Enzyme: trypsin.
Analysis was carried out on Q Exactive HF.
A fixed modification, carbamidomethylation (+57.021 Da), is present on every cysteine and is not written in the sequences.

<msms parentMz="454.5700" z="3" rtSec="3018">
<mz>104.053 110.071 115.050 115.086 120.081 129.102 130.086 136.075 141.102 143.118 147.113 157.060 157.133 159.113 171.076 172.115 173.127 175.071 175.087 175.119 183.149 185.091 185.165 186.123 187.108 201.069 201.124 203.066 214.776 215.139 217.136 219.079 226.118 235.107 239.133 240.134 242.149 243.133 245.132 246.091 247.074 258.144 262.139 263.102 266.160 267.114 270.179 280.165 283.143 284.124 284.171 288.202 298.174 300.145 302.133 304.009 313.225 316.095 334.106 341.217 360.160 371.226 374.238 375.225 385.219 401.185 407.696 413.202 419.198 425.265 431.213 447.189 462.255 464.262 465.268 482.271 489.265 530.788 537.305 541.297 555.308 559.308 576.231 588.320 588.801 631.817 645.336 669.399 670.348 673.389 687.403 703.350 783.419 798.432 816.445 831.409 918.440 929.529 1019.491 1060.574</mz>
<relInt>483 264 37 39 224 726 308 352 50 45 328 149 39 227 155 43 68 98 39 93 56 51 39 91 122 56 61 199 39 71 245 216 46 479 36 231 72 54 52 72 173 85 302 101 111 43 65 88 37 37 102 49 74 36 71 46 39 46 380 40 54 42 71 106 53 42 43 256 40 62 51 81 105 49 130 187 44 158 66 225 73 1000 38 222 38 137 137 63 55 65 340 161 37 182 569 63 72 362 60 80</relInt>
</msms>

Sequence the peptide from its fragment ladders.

Neutral mass 1360.688 Da (precursor m/z 454.5700, 3+).

y ions read from the C-terminal end; the starting point is water plus a proton (19.018):
y1 147.113: +128.095 = K
y2 262.139: +115.026 = D
y3 375.225: +113.086 = L/I
y4 462.255: +87.030 = S
y5 559.308: +97.053 = P
y6 687.403: +128.095 = K
y7 816.445: +129.042 = E
y8 929.529: +113.084 = L/I
y9 1060.574: +131.045 = M
Mass difference, last y ion to MH+: 301.12 = a gap that could be D + W

Reading the b ions from the N-terminus, with a proton (1.007) as the start:
b2 187.108: +186.101 = a gap that could be S + V
b3 302.133: +115.025 = D

Together the steps give <186.101>DMLEKPSLDK, with each open stretch written as its mass. Mass does not tell L from I, so L stands for either.

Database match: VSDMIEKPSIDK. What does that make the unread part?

186.101 = VS (calculated 186.100)
The peptide's calculated mass is 1360.691 Da.

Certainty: 99%
Annotated peaks:
mz,ion
104.05,imm M
129.10,y1-H2O
130.09,y1-NH3
147.11,y1
159.11,a2
187.11,b2
262.14,y2
280.17,PSI-H2O internal
284.12,b3-H2O
298.17,PSI internal
302.13,b3
316.10,SDM-H2O internal
334.11,SDM internal
360.16,DMI internal
371.23,IEK internal
375.23,y3
413.20,PSID internal
447.19,SDMI internal
462.26,y4
465.27,y8 2+
530.79,y9 2+
541.30,y5-H2O
559.31,y5
631.82,y11 2+
687.40,y6
798.43,y7-H2O
816.45,y7
929.53,y8
1060.57,y9